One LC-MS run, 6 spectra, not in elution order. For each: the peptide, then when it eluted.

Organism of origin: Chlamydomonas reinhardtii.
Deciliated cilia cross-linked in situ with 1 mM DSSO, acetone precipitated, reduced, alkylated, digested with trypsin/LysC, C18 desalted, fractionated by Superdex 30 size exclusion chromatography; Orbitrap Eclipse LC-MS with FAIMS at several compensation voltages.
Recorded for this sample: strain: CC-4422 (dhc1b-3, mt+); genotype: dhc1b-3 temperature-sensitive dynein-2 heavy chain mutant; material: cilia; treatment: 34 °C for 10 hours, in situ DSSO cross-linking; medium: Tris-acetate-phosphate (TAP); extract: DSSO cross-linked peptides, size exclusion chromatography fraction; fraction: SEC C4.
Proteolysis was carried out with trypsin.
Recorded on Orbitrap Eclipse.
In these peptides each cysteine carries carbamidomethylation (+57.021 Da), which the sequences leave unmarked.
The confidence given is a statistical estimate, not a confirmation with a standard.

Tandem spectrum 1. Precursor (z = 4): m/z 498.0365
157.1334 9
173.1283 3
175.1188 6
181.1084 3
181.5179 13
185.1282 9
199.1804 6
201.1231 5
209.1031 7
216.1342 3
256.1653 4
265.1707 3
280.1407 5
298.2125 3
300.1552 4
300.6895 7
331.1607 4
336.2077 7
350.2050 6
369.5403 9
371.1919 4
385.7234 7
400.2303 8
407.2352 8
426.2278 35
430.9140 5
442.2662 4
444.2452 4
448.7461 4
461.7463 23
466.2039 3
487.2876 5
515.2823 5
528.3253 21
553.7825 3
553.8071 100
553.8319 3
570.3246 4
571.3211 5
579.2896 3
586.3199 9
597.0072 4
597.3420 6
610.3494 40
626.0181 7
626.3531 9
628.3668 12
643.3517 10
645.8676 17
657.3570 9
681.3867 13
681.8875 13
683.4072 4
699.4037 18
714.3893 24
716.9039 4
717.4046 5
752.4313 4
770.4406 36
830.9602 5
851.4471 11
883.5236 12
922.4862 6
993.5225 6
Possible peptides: {"ISKDLAAALLAAHADKGPAR": "almost certain, 99%"}
Explained peaks:
y1 175.1188
y4 400.2303
y5 528.3253
y6 643.3517
y7 714.3893
y8 851.4471
y8^2+ 426.2278
y9 922.4862
y9^2+ 461.7463
y10 993.5225
y11^2+ 553.8071
y11^3+ 369.5403
y12^2+ 610.3494
y12^3+ 407.2352
y13^2+ 645.8676
y13^3+ 430.9140
y14^2+ 681.3867
y15^2+ 716.9039
y17^2+ 830.9602
y18^3+ 597.0072
y19^3+ 626.0181
b2 201.1231
b4 444.2452
b6 628.3668
b7 699.4037
b7^2+ 350.2050
b8 770.4406
b8^2+ 385.7234
b9 883.5236
b9^2+ 442.2662
b8-H2O 752.4313
a2 173.1283
internal-LA-CO 157.1334
internal-AH-CO 181.1084
internal-LA 185.1282
internal-AH 209.1031
internal-SK 216.1342
internal-LAA 256.1653
internal-AAH 280.1407
internal-ALL 298.2125
internal-DLA 300.1552
internal-SKD 331.1607
internal-DLAA 371.1919
y18^3+ iso1 597.3420
y19^3+ iso1 626.3531
y14^2+ iso1 681.8875
y15^2+ iso1 717.4046
Eluted at 33.6 min

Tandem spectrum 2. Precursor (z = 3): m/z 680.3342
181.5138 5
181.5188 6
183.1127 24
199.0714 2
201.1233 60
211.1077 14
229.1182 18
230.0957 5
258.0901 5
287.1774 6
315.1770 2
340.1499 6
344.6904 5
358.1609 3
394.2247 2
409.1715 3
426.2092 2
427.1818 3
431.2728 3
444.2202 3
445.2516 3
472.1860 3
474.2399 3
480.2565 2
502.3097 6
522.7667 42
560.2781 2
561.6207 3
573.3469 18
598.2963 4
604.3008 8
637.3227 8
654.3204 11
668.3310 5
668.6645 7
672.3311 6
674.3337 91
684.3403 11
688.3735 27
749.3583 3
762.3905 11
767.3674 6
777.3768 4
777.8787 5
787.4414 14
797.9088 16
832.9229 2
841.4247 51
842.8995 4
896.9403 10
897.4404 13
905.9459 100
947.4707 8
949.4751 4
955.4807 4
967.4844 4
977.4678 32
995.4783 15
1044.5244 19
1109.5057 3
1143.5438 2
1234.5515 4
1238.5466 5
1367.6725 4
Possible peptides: {"EVESARPPEPCVDAAQRK": "almost certain, 99%"}
Explained peaks:
y3 431.2728
y4 502.3097
y5 573.3469
y5^2+ 287.1774
y6 688.3735
y6^2+ 344.6904
y7 787.4414
y7^2+ 394.2247
y8 947.4707
y8^2+ 474.2399
y9 1044.5244
y9^2+ 522.7667
y12 1367.6725
y12^2+ 684.3403
y13^2+ 762.3905
y14^2+ 797.9088
y15^2+ 841.4247
y16^2+ 905.9459
y16^3+ 604.3008
y17^2+ 955.4807
y17^3+ 637.3227
b2 229.1182
b3 358.1609
b6 672.3311
b9 995.4783
y16-H2O^2+ 896.9403
y16-NH3^2+ 897.4404
b2-H2O 211.1077
b3-H2O 340.1499
b4-H2O 427.1818
b6-H2O 654.3204
b9-H2O 977.4678
b11-H2O 1234.5515
a2 201.1233
a9 967.4844
precursor-H2O^3+ 674.3337
internal-PC-CO 230.0957
internal-PC 258.0901
internal-SAR 315.1770
internal-ESAR 444.2202
internal-PCVD 472.1860
internal-RPPE 480.2565
Eluted at 17.6 min

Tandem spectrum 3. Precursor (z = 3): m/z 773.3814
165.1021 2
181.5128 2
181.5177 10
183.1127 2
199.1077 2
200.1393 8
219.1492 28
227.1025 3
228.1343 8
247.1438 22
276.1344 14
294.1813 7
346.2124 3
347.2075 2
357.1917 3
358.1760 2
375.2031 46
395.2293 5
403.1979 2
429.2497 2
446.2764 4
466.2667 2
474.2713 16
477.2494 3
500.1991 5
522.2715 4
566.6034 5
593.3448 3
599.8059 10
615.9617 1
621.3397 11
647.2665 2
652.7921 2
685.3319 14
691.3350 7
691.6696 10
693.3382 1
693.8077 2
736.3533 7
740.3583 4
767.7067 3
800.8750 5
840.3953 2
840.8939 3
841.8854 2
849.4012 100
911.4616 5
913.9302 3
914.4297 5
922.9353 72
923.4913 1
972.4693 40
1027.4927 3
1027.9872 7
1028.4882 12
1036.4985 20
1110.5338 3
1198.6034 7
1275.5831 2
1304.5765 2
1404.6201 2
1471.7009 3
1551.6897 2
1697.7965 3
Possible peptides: {"VFQVFPESADMRPYGQATFK": "almost certain, 99%"}
Explained peaks:
y2 294.1813
y3 395.2293
y4 466.2667
y8 911.4616
y10 1198.6034
y10^2+ 599.8059
y13 1471.7009
y13^2+ 736.3533
y14^2+ 800.8750
y15 1697.7965
y15^2+ 849.4012
y16^2+ 922.9353
y17^2+ 972.4693
y18^2+ 1036.4985
y18^3+ 691.3350
y19^3+ 740.3583
b2 247.1438
b3 375.2031
b4 474.2713
b5 621.3397
y15-H2O^2+ 840.3953
y15-NH3^2+ 840.8939
y16-H2O^2+ 913.9302
y16-NH3^2+ 914.4297
y18-H2O^2+ 1027.4927
y18-NH3^2+ 1027.9872
b3-H2O 357.1917
b3-NH3 358.1760
a2 219.1492
a3 347.2075
a4 446.2764
a5 593.3448
precursor-NH3^3+ 767.7067
internal-PE-CO 199.1077
internal-QV-CO 200.1393
internal-PE 227.1025
internal-QV 228.1343
internal-FQ 276.1344
internal-PESAD 500.1991
internal-FQVF 522.2715
y18^3+ iso1 691.6696
y18-NH3^2+ iso1 1028.4882
Eluted at 56.9 min

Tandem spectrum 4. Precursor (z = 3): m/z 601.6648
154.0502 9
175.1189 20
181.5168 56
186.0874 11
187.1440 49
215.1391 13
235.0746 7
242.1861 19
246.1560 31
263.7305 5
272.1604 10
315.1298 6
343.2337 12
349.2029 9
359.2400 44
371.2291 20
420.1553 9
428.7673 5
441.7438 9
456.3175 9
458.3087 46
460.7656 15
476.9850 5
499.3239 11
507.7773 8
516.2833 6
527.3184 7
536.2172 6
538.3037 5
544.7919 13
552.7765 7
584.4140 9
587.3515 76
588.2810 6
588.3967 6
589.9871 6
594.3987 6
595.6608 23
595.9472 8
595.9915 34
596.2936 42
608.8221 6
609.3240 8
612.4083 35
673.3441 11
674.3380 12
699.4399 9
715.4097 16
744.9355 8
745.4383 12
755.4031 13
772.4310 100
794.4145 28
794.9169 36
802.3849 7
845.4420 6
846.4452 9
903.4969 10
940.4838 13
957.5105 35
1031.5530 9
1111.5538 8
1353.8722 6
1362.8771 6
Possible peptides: {"IKTLGVSM(ox)GQGQEVIAR": "almost certain, 99%"}
Explained peaks:
y1 175.1189
y2 246.1560
y3 359.2400
y4 458.3087
y5 587.3515
y6 715.4097
y7 772.4310
y9 957.5105
y10^2+ 552.7765
y11^2+ 596.2936
y13^2+ 674.3380
b2 242.1861
b3 343.2337
b4 456.3175
b6 612.4083
b7 699.4399
b9 903.4969
b10 1031.5530
b10^2+ 516.2833
b11^2+ 544.7919
b12^2+ 608.8221
b13^2+ 673.3441
y6-H2O^2+ 349.2029
y7-NH3 755.4031
y8-H2O^2+ 441.7438
y9-NH3 940.4838
b6-H2O 594.3987
a6 584.4140
precursor-H2O^3+ 595.6608
precursor-NH3^3+ 595.9915
internal-GQ 186.0874
internal-TL-CO 187.1440
internal-TL 215.1391
internal-SM(ox) 235.0746
internal-TLG 272.1604
internal-GQE 315.1298
internal-TLGV 371.2291
internal-SM(ox)GQ 420.1553
b12^2+ iso1 609.3240
Eluted at 35.2 min

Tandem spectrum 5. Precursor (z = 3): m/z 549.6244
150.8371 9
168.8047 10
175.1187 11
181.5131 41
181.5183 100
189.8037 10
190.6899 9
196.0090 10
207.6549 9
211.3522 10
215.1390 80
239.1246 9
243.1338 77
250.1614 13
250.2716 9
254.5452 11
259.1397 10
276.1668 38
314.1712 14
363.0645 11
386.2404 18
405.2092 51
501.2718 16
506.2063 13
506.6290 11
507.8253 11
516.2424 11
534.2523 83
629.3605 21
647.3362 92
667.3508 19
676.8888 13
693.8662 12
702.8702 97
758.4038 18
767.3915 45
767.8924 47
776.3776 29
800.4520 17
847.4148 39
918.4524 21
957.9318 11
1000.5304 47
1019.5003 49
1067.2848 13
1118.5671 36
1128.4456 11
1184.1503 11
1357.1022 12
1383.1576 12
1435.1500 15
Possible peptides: {"LEASKVTAAEIEETR": "almost certain, 99%"}
Explained peaks:
y1 175.1187
y2 276.1668
y3 405.2092
y4 534.2523
y5 647.3362
y6 776.3776
y7 847.4148
y8 918.4524
y9 1019.5003
y10 1118.5671
y12^2+ 667.3508
y13^2+ 702.8702
y14^2+ 767.3915
b2 243.1338
b3 314.1712
b8 800.4520
b10 1000.5304
y2-NH3 259.1397
y4-H2O 516.2424
y13-H2O^2+ 693.8662
a2 215.1390
internal-ASKV 386.2404
y14^2+ iso1 767.8924
Eluted at 26.8 min

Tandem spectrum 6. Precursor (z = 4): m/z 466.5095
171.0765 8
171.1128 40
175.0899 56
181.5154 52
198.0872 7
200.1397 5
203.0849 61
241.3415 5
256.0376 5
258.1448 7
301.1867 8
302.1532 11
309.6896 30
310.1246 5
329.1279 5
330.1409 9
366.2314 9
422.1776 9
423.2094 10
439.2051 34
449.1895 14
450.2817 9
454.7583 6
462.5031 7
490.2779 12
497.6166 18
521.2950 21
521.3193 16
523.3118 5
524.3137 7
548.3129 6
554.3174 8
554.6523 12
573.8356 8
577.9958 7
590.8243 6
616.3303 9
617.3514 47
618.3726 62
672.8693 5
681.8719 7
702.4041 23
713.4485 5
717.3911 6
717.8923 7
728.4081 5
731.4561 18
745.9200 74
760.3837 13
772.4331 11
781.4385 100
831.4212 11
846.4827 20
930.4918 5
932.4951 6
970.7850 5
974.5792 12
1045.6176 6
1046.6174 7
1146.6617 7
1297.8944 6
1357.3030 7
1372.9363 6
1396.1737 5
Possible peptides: {"MAVASGLSTAKDLPAFRK": "almost certain, 99%"}
Explained peaks:
y3 450.2817
y4 521.3193
y5 618.3726
y5^2+ 309.6896
y6 731.4561
y6^2+ 366.2314
y7 846.4827
y8 974.5792
y9 1045.6176
y9^2+ 523.3118
y10 1146.6617
y10^2+ 573.8356
y11^2+ 617.3514
y13^2+ 702.4041
y14^2+ 745.9200
y14^3+ 497.6166
y15^2+ 781.4385
y15^3+ 521.2950
y16^3+ 554.3174
y17^3+ 577.9958
b2 203.0849
b3 302.1532
y15-H2O^2+ 772.4331
a2 175.0899
internal-AV 171.1128
internal-AK 200.1397
internal-VAS 258.1448
internal-TAK 301.1867
y16^3+ iso1 554.6523
y9 iso1 1046.6174
Eluted at 36.0 min